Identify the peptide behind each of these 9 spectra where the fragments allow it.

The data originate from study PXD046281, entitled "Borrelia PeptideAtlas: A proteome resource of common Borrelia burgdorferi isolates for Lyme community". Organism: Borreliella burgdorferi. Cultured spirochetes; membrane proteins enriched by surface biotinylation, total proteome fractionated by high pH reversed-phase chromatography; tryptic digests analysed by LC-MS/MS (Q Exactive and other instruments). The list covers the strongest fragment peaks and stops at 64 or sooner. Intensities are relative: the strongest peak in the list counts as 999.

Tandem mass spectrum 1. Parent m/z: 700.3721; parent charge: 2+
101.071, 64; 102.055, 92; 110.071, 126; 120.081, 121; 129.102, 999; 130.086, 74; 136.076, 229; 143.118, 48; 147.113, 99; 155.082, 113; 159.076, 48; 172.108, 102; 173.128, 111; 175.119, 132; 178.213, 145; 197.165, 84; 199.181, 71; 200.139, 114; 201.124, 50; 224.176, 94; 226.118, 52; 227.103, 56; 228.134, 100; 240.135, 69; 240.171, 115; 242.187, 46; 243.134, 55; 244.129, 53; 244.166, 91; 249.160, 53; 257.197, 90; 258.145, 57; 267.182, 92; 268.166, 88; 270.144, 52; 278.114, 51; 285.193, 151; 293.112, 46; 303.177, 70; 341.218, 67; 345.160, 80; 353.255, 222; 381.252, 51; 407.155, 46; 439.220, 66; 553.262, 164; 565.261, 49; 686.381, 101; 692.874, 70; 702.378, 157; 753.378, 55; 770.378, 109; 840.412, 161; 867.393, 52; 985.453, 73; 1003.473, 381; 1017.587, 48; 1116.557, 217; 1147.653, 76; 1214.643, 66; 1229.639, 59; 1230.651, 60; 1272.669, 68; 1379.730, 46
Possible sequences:
1) (+42.01)-KIIYSSLNYEK - 0.90
Modified residues: acetylation on the N-terminus
Mass error: -7.0 ppm
Explained peaks:
- 129.102: y1-18
- 1003.473: y8
- 136.076: immonium Y
- 1116.557: y9
- 553.262: y4
- 840.412: y7
- 147.113: y1
- 102.055: immonium E
- 130.086: y1-17
- 439.220: y3
- 1230.651: y10 isotope
- 1229.639: y10
- 258.145: y2-18
- 753.378: y6
- 143.118: a1
- 407.155: int NYE

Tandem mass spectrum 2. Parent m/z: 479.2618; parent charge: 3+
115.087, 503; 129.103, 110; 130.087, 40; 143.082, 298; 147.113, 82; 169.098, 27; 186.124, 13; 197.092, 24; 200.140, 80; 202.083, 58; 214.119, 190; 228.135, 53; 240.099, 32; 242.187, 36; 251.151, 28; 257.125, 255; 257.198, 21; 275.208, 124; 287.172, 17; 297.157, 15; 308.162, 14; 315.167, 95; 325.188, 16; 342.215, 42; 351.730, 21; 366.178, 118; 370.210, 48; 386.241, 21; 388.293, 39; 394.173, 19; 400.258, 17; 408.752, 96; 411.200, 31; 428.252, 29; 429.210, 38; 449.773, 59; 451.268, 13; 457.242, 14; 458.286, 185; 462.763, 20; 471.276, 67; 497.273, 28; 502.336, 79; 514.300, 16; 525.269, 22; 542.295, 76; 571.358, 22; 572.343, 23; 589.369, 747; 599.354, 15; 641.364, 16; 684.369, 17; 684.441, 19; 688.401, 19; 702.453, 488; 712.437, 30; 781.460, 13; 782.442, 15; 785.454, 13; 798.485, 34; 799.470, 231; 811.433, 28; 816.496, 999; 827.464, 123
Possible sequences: not identified

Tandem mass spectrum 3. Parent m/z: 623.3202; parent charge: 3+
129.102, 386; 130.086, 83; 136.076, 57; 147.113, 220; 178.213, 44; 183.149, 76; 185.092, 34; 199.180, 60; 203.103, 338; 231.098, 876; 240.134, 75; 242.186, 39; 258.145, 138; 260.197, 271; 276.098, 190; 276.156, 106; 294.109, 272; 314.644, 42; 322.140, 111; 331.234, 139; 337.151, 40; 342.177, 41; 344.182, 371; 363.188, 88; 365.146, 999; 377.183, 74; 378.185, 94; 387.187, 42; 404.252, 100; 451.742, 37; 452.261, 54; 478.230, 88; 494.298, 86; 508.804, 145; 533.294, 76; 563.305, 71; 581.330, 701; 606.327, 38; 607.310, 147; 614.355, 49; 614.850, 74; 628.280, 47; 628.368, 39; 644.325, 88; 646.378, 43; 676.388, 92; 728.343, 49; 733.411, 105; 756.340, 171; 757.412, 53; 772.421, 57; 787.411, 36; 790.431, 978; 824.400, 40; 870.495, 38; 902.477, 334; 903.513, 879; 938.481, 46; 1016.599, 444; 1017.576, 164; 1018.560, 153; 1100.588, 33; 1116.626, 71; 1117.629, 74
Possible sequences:
1) (+42.01)-GLAEKT(+79.97)EILGSIEKEK via the M+1 peak - 0.99
Modified residues: acetylation on the N-terminus and phosphorylation on T6
Explained peaks:
- 790.431: y7
- 903.513: y8
- 1016.599: y9
- 129.102: y1-18
- 147.113: y1
- 508.804: y9(2+)
- 258.145: y2-18
- 276.156: y2
- 733.411: y6
- 404.252: y3
- 130.086: y1-17
- 533.294: y4
- 772.421: y7-18
- 452.261: y8(2+)
- 646.378: y5
- 387.187: int EKE
- 628.368: y5-18

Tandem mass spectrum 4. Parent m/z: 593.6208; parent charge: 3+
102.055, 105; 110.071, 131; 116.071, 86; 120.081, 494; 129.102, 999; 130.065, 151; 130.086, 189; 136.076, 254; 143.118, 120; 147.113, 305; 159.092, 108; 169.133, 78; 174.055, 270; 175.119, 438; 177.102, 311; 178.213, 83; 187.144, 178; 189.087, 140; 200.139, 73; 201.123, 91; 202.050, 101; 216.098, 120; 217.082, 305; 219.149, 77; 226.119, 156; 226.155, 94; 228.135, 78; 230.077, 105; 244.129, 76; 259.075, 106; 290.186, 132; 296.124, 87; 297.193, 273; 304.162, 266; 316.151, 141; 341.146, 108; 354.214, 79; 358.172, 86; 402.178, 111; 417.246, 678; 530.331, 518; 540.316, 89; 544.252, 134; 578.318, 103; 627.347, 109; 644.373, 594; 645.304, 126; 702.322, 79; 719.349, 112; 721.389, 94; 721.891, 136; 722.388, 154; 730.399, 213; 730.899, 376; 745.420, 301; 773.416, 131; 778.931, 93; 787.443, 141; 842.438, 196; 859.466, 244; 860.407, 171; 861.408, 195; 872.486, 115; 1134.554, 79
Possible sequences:
1) NDKW(+15.99)TGW(+15.99)NTNILER - 0.99
Modified residues: oxidation on W4 and oxidation on W7
Mass error: +1.2 ppm
Explained peaks:
- 417.246: y3
- 644.373: y5
- 530.331: y4
- 175.119: y1
- 745.420: y6
- 304.162: y2
- 859.466: y7
- 842.438: y7-17
- 627.347: y5-17
- 341.146: b3-17
- 159.092: immonium W
- 102.055: immonium E
- 230.077: b2
- 358.172: b3

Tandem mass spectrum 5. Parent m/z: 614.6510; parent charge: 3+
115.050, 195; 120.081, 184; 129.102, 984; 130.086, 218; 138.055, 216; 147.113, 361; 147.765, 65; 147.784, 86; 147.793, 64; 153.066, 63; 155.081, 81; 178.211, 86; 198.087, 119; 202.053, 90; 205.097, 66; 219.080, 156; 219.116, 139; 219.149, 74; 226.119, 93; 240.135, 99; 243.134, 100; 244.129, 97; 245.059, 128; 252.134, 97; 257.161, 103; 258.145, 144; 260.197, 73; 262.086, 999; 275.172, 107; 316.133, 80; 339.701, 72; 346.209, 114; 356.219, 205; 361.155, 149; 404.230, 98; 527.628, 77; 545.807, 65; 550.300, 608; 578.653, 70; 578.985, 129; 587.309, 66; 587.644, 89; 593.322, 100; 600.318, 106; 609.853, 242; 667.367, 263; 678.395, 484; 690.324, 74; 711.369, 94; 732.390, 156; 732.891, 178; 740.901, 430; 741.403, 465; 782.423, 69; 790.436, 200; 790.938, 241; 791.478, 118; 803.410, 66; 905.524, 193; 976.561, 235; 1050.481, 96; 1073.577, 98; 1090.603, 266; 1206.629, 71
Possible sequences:
1) (+42.01)-AM(+15.99)VFDKNANIKGFAQK via the M+2 peak - 0.99
Modified residues: acetylation on the N-terminus and oxidation on M2
Explained peaks:
- 129.102: y1-18
- 550.300: y5
- 678.395: y6
- 741.403: y13(2+) isotope
- 740.901: y13(2+)
- 147.113: y1
- 1090.603: y10
- 667.367: y12(2+)
- 609.853: y11(2+)
- 790.938: y14(2+) isotope
- 976.561: y9
- 130.086: y1-17
- 790.436: y14(2+)
- 905.524: y8
- 120.081: immonium F
- 732.891: y13-17(2+) isotope
- 732.390: y13-17(2+)
- 258.145: y2-17
- 219.116: int FA
- 791.478: y7
- 346.209: y3
- 275.172: y2
- 257.161: y2-18
- 1073.577: y10-17
- 404.230: int KGFA
- 244.129: int DK
- 339.701: y6(2+)
- 205.097: int GF
- 545.807: y10(2+)

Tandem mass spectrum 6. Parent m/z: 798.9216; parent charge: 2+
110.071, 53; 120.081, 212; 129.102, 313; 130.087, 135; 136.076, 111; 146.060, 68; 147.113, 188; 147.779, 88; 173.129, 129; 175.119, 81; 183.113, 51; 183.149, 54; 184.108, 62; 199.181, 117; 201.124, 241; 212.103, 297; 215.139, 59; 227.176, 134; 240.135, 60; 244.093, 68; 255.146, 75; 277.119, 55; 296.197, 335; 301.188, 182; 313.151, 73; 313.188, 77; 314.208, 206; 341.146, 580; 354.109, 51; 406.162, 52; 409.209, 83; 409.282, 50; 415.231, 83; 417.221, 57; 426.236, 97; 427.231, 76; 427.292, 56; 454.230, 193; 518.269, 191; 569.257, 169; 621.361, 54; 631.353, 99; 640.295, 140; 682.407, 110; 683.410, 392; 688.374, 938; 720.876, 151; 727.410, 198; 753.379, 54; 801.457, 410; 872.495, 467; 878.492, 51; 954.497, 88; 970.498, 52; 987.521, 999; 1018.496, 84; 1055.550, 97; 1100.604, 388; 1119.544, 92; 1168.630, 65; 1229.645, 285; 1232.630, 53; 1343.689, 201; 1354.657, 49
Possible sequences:
1) (+42.01)-LPNEIDAIGITNQR via the M+1 peak - 0.99
Modified residues: acetylation on the N-terminus
Explained peaks:
- 987.521: y9
- 688.374: y6
- 341.146: int PNE
- 872.495: y8
- 801.457: y7
- 1100.604: y10
- 212.103: int PN
- 1229.645: y11
- 1343.689: y12
- 454.230: int PNEI
- 518.269: y4
- 569.257: int PNEID
- 720.876: y13(2+)
- 640.295: int PNEIDA
- 631.353: y5
- 175.119: y1
- 244.093: int NE
- 184.108: int PN-28
- 215.139: int IT
- 417.221: y3
- 970.498: y9-17

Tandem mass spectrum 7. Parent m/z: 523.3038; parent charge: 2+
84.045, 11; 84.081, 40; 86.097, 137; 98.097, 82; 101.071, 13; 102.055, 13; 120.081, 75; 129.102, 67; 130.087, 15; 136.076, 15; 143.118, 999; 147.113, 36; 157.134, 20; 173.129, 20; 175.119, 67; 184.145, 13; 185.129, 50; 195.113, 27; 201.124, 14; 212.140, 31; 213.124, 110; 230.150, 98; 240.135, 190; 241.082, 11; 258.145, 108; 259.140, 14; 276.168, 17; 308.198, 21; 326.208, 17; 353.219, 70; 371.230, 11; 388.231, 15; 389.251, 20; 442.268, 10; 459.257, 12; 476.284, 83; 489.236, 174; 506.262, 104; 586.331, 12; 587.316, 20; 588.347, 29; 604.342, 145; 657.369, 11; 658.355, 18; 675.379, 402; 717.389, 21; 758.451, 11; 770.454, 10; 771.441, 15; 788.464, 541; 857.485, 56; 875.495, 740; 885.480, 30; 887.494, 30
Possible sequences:
1) (+42.01)-KSLIW(+15.99)VNK - 0.95
Modified residues: acetylation on the N-terminus and oxidation on W5
Mass error: -3.6 ppm
Explained peaks:
- 143.118: a1
- 875.495: y7
- 788.464: y6
- 675.379: y5
- 240.135: b2-18
- 86.097: immonium L/I
- 258.145: b2
- 230.150: a2
- 353.219: b3-18
- 129.102: y1-18
- 857.485: y7-18
- 84.081: immonium K-17
- 147.113: y1
- 173.129: int SL-28
- 658.355: y5-17
- 130.087: y1-17
- 771.441: y6-17
- 201.124: int SL
- 371.230: b3

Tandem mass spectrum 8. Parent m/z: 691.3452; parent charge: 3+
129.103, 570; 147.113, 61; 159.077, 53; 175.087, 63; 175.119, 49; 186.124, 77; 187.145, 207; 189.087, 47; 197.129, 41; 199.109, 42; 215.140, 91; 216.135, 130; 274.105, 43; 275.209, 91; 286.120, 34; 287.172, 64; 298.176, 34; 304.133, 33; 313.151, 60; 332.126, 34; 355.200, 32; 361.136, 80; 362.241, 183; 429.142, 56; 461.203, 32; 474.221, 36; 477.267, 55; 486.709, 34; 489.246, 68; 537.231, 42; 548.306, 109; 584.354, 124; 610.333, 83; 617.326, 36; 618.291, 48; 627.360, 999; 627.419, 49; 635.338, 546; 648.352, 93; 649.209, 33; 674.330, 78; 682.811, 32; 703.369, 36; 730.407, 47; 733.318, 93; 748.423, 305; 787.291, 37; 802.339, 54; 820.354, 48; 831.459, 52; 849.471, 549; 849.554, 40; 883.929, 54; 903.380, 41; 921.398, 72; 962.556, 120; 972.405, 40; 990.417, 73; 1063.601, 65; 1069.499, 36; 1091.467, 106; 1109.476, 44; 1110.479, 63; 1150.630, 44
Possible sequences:
1) TGKW(+15.99)EDSTSTLTISADSKK via the M+1 peak - 0.99
Modified residues: oxidation on W4
Explained peaks:
- 129.103: y1-18
- 849.471: y8
- 635.338: y6
- 748.423: y7
- 187.145: int TL-28
- 362.241: y3
- 216.135: int SK
- 962.556: y9
- 548.306: y5
- 1091.467: b10-18
- 733.318: b6
- 275.209: y2
- 215.140: int TL
- 361.136: int SADS
- 186.124: int GK
- 990.417: b9-18
- 921.398: b8
- 489.246: b4
- 1063.601: y10
- 287.172: b3
- 1110.479: b10 isotope
- 147.113: y1
- 477.267: y4
- 883.929: y16-18(2+)
- 802.339: b7-18
- 159.077: b2
- 831.459: y8-18
- 820.354: b7
- 618.291: b5
- 189.087: int ST
- 730.407: y7-18
- 1150.630: y11
- 1109.476: b10
- 274.105: int SAD
- 903.380: b8-18
- 197.129: int TL-18
- 617.326: y6-18
- 332.126: int W(+15.99)E
- 304.133: int W(+15.99)E-28
- 461.203: b8(2+)

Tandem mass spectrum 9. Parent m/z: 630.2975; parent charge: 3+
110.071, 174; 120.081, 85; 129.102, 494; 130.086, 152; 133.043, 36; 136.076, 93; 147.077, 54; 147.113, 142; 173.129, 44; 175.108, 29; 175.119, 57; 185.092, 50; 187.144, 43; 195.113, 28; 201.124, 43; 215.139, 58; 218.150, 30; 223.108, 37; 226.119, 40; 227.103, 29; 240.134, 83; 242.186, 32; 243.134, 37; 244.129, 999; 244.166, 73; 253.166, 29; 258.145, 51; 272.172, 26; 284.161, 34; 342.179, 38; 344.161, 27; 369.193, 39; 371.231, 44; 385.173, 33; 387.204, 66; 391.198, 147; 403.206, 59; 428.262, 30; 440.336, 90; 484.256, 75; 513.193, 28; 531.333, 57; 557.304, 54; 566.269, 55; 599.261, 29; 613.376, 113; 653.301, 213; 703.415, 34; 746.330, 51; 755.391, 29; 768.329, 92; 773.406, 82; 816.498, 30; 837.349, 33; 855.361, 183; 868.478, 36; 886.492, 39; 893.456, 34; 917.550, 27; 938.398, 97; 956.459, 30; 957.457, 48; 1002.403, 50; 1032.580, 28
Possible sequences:
1) IKEISDSLM(+15.99)SDSYNNR via the M+1 peak - 0.99
Modified residues: oxidation on M9
Explained peaks:
- 653.301: y5
- 855.361: y7
- 938.398: y8-64
- 136.076: immonium Y
- 768.329: y6
- 773.406: b7
- 387.204: b7(2+)
- 403.206: y3
- 175.119: y1
- 566.269: y4
- 1002.403: y8
- 371.231: b3
- 886.492: b8
- 868.478: b8-18
- 837.349: y7-18
- 242.186: b2
- 755.391: b7-18